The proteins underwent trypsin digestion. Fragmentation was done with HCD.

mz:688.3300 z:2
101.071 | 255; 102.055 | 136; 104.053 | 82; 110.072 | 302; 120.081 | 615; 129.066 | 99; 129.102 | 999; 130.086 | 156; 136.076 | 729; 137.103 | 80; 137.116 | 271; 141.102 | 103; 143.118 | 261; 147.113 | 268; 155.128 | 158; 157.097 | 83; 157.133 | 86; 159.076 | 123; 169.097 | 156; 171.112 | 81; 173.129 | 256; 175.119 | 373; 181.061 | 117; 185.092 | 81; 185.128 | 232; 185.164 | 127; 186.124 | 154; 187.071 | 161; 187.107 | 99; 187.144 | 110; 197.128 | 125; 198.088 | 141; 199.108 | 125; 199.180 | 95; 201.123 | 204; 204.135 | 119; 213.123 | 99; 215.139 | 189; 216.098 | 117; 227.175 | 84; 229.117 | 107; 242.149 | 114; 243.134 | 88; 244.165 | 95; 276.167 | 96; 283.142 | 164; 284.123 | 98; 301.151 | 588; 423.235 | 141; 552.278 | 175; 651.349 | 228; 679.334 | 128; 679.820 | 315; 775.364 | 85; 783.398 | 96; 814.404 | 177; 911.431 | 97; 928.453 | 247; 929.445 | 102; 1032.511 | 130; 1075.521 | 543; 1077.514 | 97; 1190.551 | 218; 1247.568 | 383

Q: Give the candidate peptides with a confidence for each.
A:
#1 KGN(deam)FNYVEFTR: good

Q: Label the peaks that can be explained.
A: 175.119: y1+, 276.167: y2+, 423.235: y3+, 552.278: y4+, 651.349: y5+, 814.404: y6+, 928.453: y7+, 1075.521: y8+, 1190.551: y9+, 1247.568: y10+, 186.124: b2+, 301.151: b3+, 911.431: y7-NH3+, 169.097: b2-NH3+, 283.142: b3-H2O+, 284.123: b3-NH3+, 679.334: parent-H2O++, 679.820: parent-NH3++, 201.123: internal VE-CO, 229.117: internal VE, 102.055: immonium E, 120.081: immonium F, 136.076: immonium Y

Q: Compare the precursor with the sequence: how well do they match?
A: By calculation the m/z is 688.3357, which means an error of -8.3 ppm.